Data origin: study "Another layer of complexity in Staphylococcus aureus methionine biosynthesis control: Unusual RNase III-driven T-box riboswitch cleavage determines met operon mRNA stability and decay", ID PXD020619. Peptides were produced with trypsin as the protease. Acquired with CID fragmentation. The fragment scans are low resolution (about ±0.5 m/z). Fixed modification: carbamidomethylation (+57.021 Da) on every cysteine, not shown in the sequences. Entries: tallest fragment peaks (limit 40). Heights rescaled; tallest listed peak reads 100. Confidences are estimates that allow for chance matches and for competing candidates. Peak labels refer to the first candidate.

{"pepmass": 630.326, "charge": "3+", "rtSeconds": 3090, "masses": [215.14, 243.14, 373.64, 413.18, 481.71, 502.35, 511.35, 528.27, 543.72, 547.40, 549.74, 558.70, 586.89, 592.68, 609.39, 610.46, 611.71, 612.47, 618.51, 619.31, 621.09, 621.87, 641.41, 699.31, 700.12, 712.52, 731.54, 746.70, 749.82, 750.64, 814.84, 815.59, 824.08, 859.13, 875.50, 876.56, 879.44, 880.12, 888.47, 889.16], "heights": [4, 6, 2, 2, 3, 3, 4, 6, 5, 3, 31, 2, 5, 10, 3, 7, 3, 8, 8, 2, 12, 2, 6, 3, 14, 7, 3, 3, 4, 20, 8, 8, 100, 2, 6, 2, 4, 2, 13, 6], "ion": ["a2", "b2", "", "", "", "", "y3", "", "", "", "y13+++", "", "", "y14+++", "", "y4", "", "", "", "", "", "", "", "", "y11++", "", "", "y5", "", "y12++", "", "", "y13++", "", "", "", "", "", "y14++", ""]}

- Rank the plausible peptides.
  IEFTGNK(+8.01)ETDK(+8.01)VYYR(+10.01) (almost certain)

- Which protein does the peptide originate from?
  Large ribosomal subunit protein uL13 (rplM, A6QJ60), residues 63 to 77.